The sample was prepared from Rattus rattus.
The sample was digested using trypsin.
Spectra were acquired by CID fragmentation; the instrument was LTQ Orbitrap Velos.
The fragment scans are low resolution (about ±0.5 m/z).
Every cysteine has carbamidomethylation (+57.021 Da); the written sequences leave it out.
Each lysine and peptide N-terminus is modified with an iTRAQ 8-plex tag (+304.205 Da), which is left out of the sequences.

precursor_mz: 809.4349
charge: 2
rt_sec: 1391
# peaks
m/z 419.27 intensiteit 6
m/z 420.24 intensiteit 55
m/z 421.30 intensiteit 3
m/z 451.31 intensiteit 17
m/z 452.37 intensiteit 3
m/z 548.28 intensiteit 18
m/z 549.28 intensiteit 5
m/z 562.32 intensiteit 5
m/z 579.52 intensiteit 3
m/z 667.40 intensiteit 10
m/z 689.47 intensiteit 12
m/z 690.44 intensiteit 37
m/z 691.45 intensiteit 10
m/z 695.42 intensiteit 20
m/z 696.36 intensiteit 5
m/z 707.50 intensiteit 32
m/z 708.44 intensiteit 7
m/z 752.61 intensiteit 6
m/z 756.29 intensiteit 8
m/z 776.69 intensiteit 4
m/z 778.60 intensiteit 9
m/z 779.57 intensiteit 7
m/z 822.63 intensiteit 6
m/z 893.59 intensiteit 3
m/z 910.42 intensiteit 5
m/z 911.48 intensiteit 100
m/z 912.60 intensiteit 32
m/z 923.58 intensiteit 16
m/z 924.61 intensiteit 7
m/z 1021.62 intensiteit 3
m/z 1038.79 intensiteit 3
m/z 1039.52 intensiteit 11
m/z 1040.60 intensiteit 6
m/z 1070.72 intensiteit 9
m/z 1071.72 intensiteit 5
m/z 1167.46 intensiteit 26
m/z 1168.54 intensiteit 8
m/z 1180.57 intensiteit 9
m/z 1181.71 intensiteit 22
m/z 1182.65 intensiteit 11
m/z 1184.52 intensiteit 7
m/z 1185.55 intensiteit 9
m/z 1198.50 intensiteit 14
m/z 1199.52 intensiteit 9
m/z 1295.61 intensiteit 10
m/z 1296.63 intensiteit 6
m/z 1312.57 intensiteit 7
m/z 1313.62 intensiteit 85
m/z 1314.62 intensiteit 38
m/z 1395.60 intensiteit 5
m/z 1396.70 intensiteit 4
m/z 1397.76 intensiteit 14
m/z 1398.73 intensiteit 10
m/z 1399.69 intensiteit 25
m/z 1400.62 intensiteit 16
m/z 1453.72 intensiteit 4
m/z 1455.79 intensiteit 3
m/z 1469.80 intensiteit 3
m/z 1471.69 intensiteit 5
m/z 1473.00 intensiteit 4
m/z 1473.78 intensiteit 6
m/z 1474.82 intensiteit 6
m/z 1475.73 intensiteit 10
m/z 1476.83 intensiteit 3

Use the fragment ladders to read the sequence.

Precursor neutral mass is 1616.855 Da (m/z 809.4349, charge state 2+).

y-ion ladder, read starting at the C-terminus, from H2O plus a proton (19.018):
y1 451.31: +432.29 = K(+304.21)
y2 579.52: +128.21 = Q
y3 707.50: +127.98 = Q
y5 923.58: +216.08 = a gap that may be D + T, or E + S (this step gives no order)
y6 1070.72: +147.14 = F
From the final y ion to the whole peptide (MH+): 547.14 = a gap that may be D + Q, or E + N, or G + W, or R + S, after taking off the terminal +304.21 (this step gives no order)

The b ions, taken from the N-terminus, build up from a proton (1.007):
b1 420.24: +419.23 = D with the terminal +304.21
b2 548.28: +128.04 = Q
b3 695.42: +147.14 = F
b5 911.48: +216.06 = a gap that may be D + T, or E + S (this step gives no order)
b6 1039.52: +128.04 = Q
b7 1167.46: +127.94 = Q
(MH+ - H2O) less the final b ion: 432.39 = K(+304.21)

Combined: DQF(216.06 Da)QQK. These steps give only the mass of each gap.

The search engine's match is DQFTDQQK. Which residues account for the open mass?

TD weighs 216.075, for the gap of 216.06.
Its calculated mass is 1616.862 Da, and the precursor gives 1616.855.

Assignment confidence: 0.99
Annotation: 911.48: b5, 420.24: b1, 690.44: y3-NH3, 912.60: b5 13C, 707.50: y3, 1167.46: b7, 1181.71: y7-NH3, 695.42: b3, 548.28: b2, 451.31: y1, 923.58: y5, 689.47: y3-H2O, 1039.52: b6, 1182.65: y7-NH3 13C, 691.45: y3-NH3 13C, 667.40: a3, 1070.72: y6, 1180.57: y7-H2O, 1168.54: b7 13C, 924.61: y5 13C, 708.44: y3 13C, 1040.60: b6 13C, 696.36: b3 13C, 562.32: y2-NH3, 1071.72: y6 13C, 549.28: b2 13C, 1021.62: b6-H2O, 579.52: y2, 893.59: b5-H2O, 421.30: b1 13C, 452.37: y1 13C